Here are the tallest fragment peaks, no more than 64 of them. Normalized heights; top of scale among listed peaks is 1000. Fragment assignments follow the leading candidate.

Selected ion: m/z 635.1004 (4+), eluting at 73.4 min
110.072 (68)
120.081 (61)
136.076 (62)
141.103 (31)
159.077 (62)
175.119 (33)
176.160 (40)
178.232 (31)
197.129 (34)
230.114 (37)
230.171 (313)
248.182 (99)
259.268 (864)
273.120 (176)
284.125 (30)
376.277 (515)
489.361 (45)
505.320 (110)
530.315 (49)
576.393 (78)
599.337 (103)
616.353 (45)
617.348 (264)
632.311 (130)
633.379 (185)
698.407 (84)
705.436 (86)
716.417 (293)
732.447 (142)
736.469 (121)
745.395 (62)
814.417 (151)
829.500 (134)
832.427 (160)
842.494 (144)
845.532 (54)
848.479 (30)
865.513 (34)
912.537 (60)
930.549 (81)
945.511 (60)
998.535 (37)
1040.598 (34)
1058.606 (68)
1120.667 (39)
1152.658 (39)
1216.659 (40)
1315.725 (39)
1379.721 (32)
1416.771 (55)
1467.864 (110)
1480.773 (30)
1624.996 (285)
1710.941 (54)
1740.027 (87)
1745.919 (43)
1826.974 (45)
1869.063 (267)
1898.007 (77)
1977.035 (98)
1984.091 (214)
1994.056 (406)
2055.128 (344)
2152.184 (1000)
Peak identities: 120.081 is Imm-F, 159.077 is b2, 175.119 is y1, 230.171 is tag ion, 273.120 is b3, 284.125 is int. PAD, 736.469 is y4, 848.479 is y5-NH3, 865.513 is y5, 1120.667 is y8, 1624.996 is y10, 1740.027 is y11, 1869.063 is y12, 1984.091 is y13, 2055.128 is y14, 2152.184 is y15
Rank 1: TGNLPADEDFK(tmt)AAIEGFK(tmt)R - 99%
Mods: a TMT 6/10/11-plex tag on K11 and a TMT 6/10/11-plex tag on K18; Formula: C108[13C]8H183N27[15N]2O34; Theoretical neutral mass: 2536.3691 Da; Precursor mass error: +1.3 ppm; Matched intensity: 36%; Bonds covered: 12 of 18; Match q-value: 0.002; From protein: ATP synthase subunit alpha (atpA, P37808); Measured neutral mass: 2536.372 Da; Stretches of unproven order: T1-G2, F10-K11, A12-I14, G16-K18

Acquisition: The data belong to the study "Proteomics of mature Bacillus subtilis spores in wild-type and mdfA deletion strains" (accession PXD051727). Material from Bacillus subtilis PY79 was analysed. Conditions of this sample: strain: PY79; material: mature spores; extract: high pH reversed-phase peptide fraction; fraction: 5. Digest: trypsin. Tandem mass spectra were obtained on Orbitrap Fusion.